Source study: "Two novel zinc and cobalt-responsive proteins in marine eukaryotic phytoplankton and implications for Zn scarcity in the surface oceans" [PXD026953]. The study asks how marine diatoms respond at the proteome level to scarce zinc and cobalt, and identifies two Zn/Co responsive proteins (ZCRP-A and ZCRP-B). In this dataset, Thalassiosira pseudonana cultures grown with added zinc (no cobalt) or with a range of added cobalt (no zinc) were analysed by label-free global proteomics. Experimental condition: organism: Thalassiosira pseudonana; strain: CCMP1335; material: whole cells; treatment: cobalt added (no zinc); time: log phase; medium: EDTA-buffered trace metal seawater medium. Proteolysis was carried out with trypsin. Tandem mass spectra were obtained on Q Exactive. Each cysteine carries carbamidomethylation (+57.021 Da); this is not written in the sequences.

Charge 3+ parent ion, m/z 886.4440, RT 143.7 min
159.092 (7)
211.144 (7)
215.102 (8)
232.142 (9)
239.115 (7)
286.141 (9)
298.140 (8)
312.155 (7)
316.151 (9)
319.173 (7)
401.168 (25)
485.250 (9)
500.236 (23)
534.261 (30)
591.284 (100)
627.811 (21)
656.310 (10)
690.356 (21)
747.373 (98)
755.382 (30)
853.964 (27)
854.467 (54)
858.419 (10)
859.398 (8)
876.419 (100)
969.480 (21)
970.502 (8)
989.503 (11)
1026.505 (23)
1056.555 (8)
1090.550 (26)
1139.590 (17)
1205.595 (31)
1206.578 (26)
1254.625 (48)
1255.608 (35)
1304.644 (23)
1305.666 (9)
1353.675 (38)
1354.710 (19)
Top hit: HTVFGNVVDGLDVVDTIEGVGSQSGR (0.99)
Modified residues: none; Elemental formula: C113H181N33O41; Matched intensity: 82%
What each peak is: 232.142 = y2 | 319.173 = y3 | 534.261 = y5 | 591.284 = y6 | 690.356 = y7 | 747.373 = y8 | 876.419 = y9 | 989.503 = y10 | 1090.550 = y11 | 1205.595 = y12 | 1304.644 = y13 | 239.115 = b2 | 485.250 = b4 | 656.310 = b6 | 755.382 = b7 | 854.467 = b8 | 969.480 = b9 | 1026.505 = b10 | 1139.590 = b11 | 1254.625 = b12 | 627.811 = b12^2+ | 1353.675 = b13 | 858.419 = y9-H2O | 859.398 = y9-NH3 | 215.102 = int. VD | 286.141 = int. DGL | 298.140 = int. VDT-H2O | 316.151 = int. VDT | 401.168 = int. DGLD